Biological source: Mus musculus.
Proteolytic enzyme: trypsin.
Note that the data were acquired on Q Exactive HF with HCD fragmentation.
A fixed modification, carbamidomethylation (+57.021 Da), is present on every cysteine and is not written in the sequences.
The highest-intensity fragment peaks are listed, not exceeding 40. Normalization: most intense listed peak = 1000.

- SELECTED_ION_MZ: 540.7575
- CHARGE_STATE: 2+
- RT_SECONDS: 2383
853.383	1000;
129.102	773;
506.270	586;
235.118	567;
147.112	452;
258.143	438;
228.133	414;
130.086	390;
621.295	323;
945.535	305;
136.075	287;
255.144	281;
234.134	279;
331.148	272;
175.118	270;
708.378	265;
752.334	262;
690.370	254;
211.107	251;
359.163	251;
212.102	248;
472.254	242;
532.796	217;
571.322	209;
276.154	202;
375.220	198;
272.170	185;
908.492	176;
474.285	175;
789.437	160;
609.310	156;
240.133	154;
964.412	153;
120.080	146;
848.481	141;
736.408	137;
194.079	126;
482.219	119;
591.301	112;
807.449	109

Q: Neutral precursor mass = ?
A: 1079.500 Da, obtained as 2 × (m/z − 1.00728).

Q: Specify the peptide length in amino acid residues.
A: The peptide is 9 residues long.

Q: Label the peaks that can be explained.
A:
m/z 175.118: y1 +R
m/z 272.170: y2 +P
m/z 506.270: y4 +FS
m/z 621.295: y5 +D
m/z 752.334: y6 +M
m/z 853.383: y7 +T
m/z 228.133: b2 +VQ
m/z 255.144: y2-17
m/z 964.412: y8-17
m/z 482.219: y8-18^2
m/z 211.107: b2-17
m/z 120.080: imm(F)

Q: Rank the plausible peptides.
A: VQTMDFSPR
Conf.: secure

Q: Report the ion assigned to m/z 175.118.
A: What appears at m/z 175.118 is y1, namely the last residue (R), charge 1+.